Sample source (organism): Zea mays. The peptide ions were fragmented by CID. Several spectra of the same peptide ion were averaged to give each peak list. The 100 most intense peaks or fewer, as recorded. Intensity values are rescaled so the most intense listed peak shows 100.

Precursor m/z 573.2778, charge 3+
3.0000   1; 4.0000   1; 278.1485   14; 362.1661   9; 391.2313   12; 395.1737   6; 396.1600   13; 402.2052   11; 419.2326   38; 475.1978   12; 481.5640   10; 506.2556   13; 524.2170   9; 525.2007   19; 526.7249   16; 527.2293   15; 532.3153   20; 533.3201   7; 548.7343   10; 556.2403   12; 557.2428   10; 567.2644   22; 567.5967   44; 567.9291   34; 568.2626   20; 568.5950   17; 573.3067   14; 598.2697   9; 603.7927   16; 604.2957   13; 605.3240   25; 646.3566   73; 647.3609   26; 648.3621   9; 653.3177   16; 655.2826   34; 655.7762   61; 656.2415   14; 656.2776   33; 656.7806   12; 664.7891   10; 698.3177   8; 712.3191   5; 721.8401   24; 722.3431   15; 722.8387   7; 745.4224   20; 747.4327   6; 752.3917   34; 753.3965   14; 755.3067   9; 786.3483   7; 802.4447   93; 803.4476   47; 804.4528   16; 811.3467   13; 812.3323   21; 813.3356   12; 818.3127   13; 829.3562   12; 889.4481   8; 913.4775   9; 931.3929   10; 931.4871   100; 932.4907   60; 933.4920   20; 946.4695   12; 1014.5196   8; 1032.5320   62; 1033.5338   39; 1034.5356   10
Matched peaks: 278.1485: y2, 391.2313: y3, 506.2556: y4, 605.3240: y5, 752.3917: y6, 889.4481: y7, 946.4695: y8, 653.3177: y11++, 721.8401: y12++, 481.5640: y12+++, 829.3562: b7, 786.3483: b13++, 395.1737: b3-H2O, 396.1600: b3-NH3, 524.2170: b4-H2O, 525.2007: b4-NH3, 656.2415: b5-NH3, 755.3067: b6-NH3, 811.3467: b7-H2O, 812.3323: b7-NH3, 475.1978: b8-NH3++, 548.7343: b9-NH3++, 598.2697: b10-NH3++, 655.7762: b11-NH3++, 712.3191: b12-NH3++, 567.2644: precursor-H2O+++, 567.5967: precursor-NH3+++, 362.1661: int. FVD, 567.9291: precursor-NH3+++ M+1, 568.2626: precursor-NH3+++ M+2, 568.5950: precursor-NH3+++ M+3, 656.2776: b11-NH3++ M+1, 656.7806: b11-NH3++ M+2, 722.3431: y12++ M+1, 722.8387: y12++ M+2, 753.3965: y6 M+1, 813.3356: b7-NH3 M+1
Best hit: QFHEMVGHFVDIMK - 0.99
Modifications: none
Elemental formula: C78H116N20O20S2
Intensity explained: 42%
Bond coverage: 10 of 13
Residues the ladder does not order: Q1-F2, E4-V6